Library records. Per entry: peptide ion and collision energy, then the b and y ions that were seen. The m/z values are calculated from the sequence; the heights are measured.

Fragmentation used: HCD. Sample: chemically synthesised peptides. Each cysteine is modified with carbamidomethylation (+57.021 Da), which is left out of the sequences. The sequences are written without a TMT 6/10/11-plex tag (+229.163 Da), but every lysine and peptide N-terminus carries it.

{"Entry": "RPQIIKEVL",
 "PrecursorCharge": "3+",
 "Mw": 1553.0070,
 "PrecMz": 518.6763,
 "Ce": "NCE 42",
 "productMz": [132.102, 193.639, 231.170, 242.166, 306.195, 362.737, 386.271, 419.279, 483.324, 584.879, 597.908, 611.383, 662.429, 717.471, 724.467, 830.555, 837.551, 943.639, 1168.750],
 "RelativeIntensity": [34, 22, 28, 14, 32, 24, 100, 30, 82, 58, 16, 26, 22, 74, 22, 42, 38, 12, 14],
 "label": ["y1", "b1++", "y2", "b2++", "b3++", "b4++", "b1", "b5++", "b2", "y8++", "b6++", "b3", "b7++", "y4", "b4", "y5", "b5", "y6", "y8"]}

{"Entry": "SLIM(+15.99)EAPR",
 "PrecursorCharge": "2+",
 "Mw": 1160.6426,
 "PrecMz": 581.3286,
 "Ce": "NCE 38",
 "productMz": [175.119, 272.172, 317.202, 343.209, 430.286, 472.251, 543.370, 619.287, 690.406, 819.448, 845.455, 890.485],
 "RelativeIntensity": [40, 27, 35, 100, 45, 13, 57, 2, 10, 21, 3, 12],
 "label": ["y1", "y2", "b1", "y3", "b2", "y4", "b3", "y5", "b4", "b5", "y7", "b6"]}

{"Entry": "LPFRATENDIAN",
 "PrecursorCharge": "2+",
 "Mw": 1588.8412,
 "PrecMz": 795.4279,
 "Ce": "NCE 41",
 "productMz": [133.061, 204.098, 343.254, 440.307, 522.806, 579.827, 587.375, 637.341, 693.883, 729.401, 743.477, 1247.601, 1273.674],
 "RelativeIntensity": [11, 5, 31, 2, 5, 7, 6, 100, 5, 3, 1, 11, 24],
 "label": ["y1", "y2", "b1", "b2", "b7++", "b8++", "b3", "b9++", "b10++", "b11++", "b4", "y11", "b9"]}

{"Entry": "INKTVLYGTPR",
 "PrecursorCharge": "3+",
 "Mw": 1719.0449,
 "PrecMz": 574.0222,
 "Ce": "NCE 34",
 "productMz": [175.119, 272.172, 343.254, 407.781, 430.241, 457.297, 458.305, 507.839, 564.381, 593.304, 632.385, 645.913, 674.424, 689.406, 706.388, 724.948, 773.474, 805.457, 906.504],
 "RelativeIntensity": [38, 20, 22, 22, 11, 6, 48, 88, 100, 28, 13, 46, 72, 62, 33, 78, 32, 12, 9],
 "label": ["y1", "y2", "b1", "b3++", "y4", "b2", "b4++", "b5++", "b6++", "y5", "y9++", "b7++", "b8++", "y10++", "y6", "b9++", "b10++", "y7", "y8"]}

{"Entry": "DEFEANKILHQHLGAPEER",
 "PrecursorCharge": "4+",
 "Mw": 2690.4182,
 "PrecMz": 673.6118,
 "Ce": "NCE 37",
 "productMz": [175.119, 304.162, 345.197, 454.733, 474.240, 530.257, 552.643, 586.339, 587.292, 595.330, 601.294, 621.308, 641.016, 646.848, 658.315, 678.711, 697.718, 703.390, 721.397, 750.351, 759.932, 771.400, 796.762, 821.388, 828.461, 839.776, 879.005, 892.491, 908.458, 1036.517, 1173.576],
 "RelativeIntensity": [26, 34, 7, 22, 9, 20, 18, 4, 3, 29, 9, 7, 20, 57, 100, 8, 12, 64, 9, 11, 68, 55, 5, 4, 38, 4, 5, 24, 29, 7, 5],
 "label": ["y1", "y2", "b1", "y8++", "b2", "y4", "b10+++", "y13+++", "y10++", "b11+++", "y5", "b3", "b12+++", "b7++", "y6", "b13+++", "b14+++", "b8++", "b15+++", "b4", "b9++", "y7", "b17+++", "b5", "b10++", "b18+++", "y13++", "b11++", "y8", "y9", "y10"]}